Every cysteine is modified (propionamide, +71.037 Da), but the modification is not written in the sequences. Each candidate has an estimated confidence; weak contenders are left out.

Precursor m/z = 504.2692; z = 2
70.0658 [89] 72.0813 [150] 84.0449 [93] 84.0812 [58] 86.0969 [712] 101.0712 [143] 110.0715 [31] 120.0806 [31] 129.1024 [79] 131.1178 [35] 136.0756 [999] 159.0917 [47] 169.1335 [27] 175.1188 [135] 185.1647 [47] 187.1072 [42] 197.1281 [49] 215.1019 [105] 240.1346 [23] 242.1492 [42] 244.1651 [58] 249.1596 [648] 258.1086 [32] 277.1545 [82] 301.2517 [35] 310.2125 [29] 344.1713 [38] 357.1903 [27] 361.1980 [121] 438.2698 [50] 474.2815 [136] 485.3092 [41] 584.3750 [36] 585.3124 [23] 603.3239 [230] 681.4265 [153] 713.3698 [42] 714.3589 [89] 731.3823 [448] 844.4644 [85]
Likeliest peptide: YLQEIWR
P(correct): 99%
Other possibilities: n/a
Elemental formula: C48H70N12O12
Calculated mass: 1006.5236 Da
Precursor error: +0.2 ppm
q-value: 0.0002
From protein: Ribosomal protein L15 (PANT1444_LOCUS1709, A0A7S0HAE4)
Fragment annotation:
| m/z | ion |
|---|---|
| 175.1188 | y_1 |
| 361.1980 | y_2 |
| 474.2815 | y_3 |
| 603.3239 | y_4 |
| 731.3823 | y_5 |
| 844.4644 | y_6 |
| 277.1545 | b_2 |
| 344.1713 | y_2-NH3 |
| 585.3124 | y_4-H2O |
| 713.3698 | y_5-H2O |
| 714.3589 | y_5-NH3 |
| 357.1903 | y_5-H2O²⁺ |
| 249.1596 | a_2 |
| 242.1492 | LQ internal |
| 258.1086 | QE internal |
| 84.0449 | imm E-H2O |
| 86.0969 | imm L/I |
| 101.0712 | imm Q |
| 136.0756 | imm Y |
| 159.0917 | imm W |

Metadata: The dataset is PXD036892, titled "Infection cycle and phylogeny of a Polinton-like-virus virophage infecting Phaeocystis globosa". Viral lysates: SDS lysis, SDS-PAGE and in-gel trypsin digestion, 60 min gradient. Cells: SDS lysis, bead beating and sonication, S-Trap in-solution trypsin digestion, 120 min gradient. Nano-LC-MS/MS on Q Exactive Plus or HF, positive mode, data-dependent HCD. Experimental condition: method: Q Exactive HF. Proteins were proteolysed with trypsin. Precursor fragmentation: HCD.